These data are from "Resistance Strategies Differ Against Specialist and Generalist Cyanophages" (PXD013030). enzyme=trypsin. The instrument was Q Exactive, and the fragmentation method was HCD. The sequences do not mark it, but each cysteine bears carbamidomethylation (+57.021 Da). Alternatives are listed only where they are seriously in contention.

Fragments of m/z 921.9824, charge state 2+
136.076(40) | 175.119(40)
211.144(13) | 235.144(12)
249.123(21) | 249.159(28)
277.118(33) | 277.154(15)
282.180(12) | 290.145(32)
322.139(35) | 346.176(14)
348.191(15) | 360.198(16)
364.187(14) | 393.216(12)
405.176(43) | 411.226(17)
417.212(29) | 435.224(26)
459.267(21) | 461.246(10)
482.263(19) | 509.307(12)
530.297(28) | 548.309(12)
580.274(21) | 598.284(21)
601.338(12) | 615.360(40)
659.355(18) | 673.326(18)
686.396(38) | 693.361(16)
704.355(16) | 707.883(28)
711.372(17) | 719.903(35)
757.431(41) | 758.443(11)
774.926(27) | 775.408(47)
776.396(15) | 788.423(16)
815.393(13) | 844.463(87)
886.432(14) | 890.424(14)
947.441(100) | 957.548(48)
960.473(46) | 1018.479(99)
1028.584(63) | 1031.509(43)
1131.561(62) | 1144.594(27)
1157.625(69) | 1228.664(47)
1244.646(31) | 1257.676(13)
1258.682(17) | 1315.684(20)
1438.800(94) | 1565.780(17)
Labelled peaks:
175.119  y1 +R
360.198  y3 +NA
459.267  y4 +V
615.360  y6 +GV
686.396  y7 +A
757.431  y8 +A
844.463  y9 +S
957.548  y10 +L
1028.584  y11 +A
1157.625  y12 +E
1228.664  y13 +A
1438.800  y15 +PL
719.903  y15^2
277.118  b2 +FE
405.176  b3 +Q
815.393  b7
886.432  b8 +A
774.926  y16-18^2
598.284  b5-17
249.123  a2
211.144  int(PL)
282.180  int(PLA)
411.226  int(PLAE)
482.263  int(PLAEA)
Call: FEQPLAEALSAAGVVNAR
Posterior probability: 90%
Lower-ranked matches: n/a
Elemental formula: C81H131N23O26
Precursor error: -7.2 ppm
Explained intensity: 45%
Bond coverage: 13 of 17
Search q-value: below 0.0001
Measured neutral mass: 1841.950 Da
Order not shown by the fragments: F1-E2, P4-L5, G13-V14, N16-A17
Further peaks fit a co-eluting peptide: YISYALLAGDASVLDDR (2+), giving b2 277.154, y2 290.145, b3 364.187, y6 704.355, b6 711.372, y8 890.424, y9 947.441, y10 1018.479, y11 1131.561, y12 1244.646, y13 1315.684, y15 1565.780